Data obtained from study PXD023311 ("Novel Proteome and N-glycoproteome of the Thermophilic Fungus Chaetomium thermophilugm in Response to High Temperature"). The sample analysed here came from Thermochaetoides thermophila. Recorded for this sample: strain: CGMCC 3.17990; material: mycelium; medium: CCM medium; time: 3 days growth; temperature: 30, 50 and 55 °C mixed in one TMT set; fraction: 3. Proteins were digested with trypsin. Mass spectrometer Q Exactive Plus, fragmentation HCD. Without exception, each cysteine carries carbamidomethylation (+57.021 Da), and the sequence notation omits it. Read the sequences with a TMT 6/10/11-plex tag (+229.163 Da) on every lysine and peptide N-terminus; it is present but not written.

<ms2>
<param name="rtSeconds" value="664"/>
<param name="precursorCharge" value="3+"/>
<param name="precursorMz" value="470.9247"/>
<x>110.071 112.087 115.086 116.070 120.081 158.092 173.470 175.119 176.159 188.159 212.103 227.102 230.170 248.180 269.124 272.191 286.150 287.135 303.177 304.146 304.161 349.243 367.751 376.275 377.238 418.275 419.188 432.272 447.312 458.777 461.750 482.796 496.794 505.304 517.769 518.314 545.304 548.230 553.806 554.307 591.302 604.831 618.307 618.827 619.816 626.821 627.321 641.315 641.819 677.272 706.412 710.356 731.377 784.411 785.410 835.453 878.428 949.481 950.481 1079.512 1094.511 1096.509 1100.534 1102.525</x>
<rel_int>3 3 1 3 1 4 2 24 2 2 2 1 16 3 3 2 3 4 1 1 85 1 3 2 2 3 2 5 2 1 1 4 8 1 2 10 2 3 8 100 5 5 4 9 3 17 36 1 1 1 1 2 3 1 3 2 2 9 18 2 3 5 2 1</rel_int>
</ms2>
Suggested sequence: FKEEDER (99%)
Molecular formula: C56[13C]8H101N13[15N]2O20
Mass error: -2.4 ppm
Explained intensity: 61%
Bond coverage: 6 of 6
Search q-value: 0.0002
Source protein: Heat shock protein 70-like protein (CTHT_0007430, G0RYP6)
Organism: Chaetomium thermophilum
Precursor neutral mass: 1409.752 Da
Fragment annotation:
175.12 y1
304.16 y2
419.19 y3
548.23 y4
677.27 y5
517.77 y6^2
377.24 b1
367.75 b2^2
432.27 b3^2
496.79 b4^2
554.31 b5^2
618.83 b6^2
158.09 y1-17
286.15 y2-18
287.14 y2-17
545.30 b5-18^2
349.24 a1
731.38 internal KEED
112.09 imm R-17
120.08 imm F
230.17 whole tag